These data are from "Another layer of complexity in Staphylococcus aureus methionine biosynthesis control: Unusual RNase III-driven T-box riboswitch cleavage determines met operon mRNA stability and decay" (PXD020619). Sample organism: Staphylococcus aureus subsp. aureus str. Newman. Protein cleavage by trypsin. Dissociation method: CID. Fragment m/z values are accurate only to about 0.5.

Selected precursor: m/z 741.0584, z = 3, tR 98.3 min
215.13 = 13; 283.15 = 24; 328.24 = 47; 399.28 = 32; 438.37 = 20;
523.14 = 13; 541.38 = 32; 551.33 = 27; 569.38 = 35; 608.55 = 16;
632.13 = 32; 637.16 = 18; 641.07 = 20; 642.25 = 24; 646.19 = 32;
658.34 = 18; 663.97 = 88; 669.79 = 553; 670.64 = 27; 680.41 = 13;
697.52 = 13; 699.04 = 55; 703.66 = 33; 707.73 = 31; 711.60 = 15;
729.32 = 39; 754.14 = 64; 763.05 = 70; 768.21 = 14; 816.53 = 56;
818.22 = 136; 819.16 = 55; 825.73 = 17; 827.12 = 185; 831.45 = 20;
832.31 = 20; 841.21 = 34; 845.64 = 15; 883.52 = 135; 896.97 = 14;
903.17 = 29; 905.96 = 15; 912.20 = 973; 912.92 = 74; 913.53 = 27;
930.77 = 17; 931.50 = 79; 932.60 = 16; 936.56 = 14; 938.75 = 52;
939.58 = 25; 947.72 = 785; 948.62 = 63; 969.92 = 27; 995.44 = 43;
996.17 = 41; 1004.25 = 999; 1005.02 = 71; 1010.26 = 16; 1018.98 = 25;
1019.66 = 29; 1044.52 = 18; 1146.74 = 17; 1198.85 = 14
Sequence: TLLAGLQQNHTLDFQEQVR[Label:13C(6)15N(4)]
Conf.: 99%
Elemental formula: C90[13C]6H155N25[15N]4O31; Theoretical neutral mass: 2220.1526 Da; Precursor error: +0.3 ppm; Intensity explained: 79%; Cleavages seen: 11 of 18; Protein: Uncharacterized protein SAV0968 (SAV0968, Q99VC2); Position in protein: 43-61; Measured neutral mass: 2220.153 Da; Residues whose order the peaks leave open: T1-L2, N9-L12, F14-Q15, E16-V18
Peak labels:
215.13 = 13 <unknown>; 283.15 = 24 <unknown>; 328.24 = 47 <b3+>; 399.28 = 32 <b4+>; 438.37 = 20 <b5-H2O+>;
523.14 = 13 <unknown>; 541.38 = 32 <y4+>; 551.33 = 27 <unknown>; 569.38 = 35 <b6+>; 608.55 = 16 <unknown>;
632.13 = 32 <unknown>; 637.16 = 18 <unknown>; 641.07 = 20 <unknown>; 642.25 = 24 <unknown>; 646.19 = 32 <unknown>;
658.34 = 18 <unknown>; 663.97 = 88 <y17-H2O+++>; 669.79 = 553 <y17+++>; 670.64 = 27 <unknown>; 680.41 = 13 <unknown>;
697.52 = 13 <b7+>; 699.04 = 55 <y11++>; 703.66 = 33 <b13++>; 707.73 = 31 <unknown>; 711.60 = 15 <unknown>;
729.32 = 39 <unknown>; 754.14 = 64 <unknown>; 763.05 = 70 <y12++>; 768.21 = 14 <unknown>; 816.53 = 56 <y6+>;
818.22 = 136 <y13-H2O++>; 819.16 = 55 <unknown>; 825.73 = 17 <unknown>; 827.12 = 185 <y13++>; 831.45 = 20 <unknown>;
832.31 = 20 <unknown>; 841.21 = 34 <b15++>; 845.64 = 15 <unknown>; 883.52 = 135 <y14++>; 896.97 = 14 <unknown>;
903.17 = 29 <unknown>; 905.96 = 15 <unknown>; 912.20 = 973 <y15++>; 912.92 = 74 <unknown>; 913.53 = 27 <y7-H2O+>;
930.77 = 17 <unknown>; 931.50 = 79 <y7+>; 932.60 = 16 <y7+ isotope>; 936.56 = 14 <unknown>; 938.75 = 52 <unknown>;
939.58 = 25 <unknown>; 947.72 = 785 <y16++>; 948.62 = 63 <unknown>; 969.92 = 27 <unknown>; 995.44 = 43 <unknown>;
996.17 = 41 <unknown>; 1004.25 = 999 <y17++>; 1005.02 = 71 <unknown>; 1010.26 = 16 <unknown>; 1018.98 = 25 <b18++>;
1019.66 = 29 <unknown>; 1044.52 = 18 <unknown>; 1146.74 = 17 <unknown>; 1198.85 = 14 <unknown>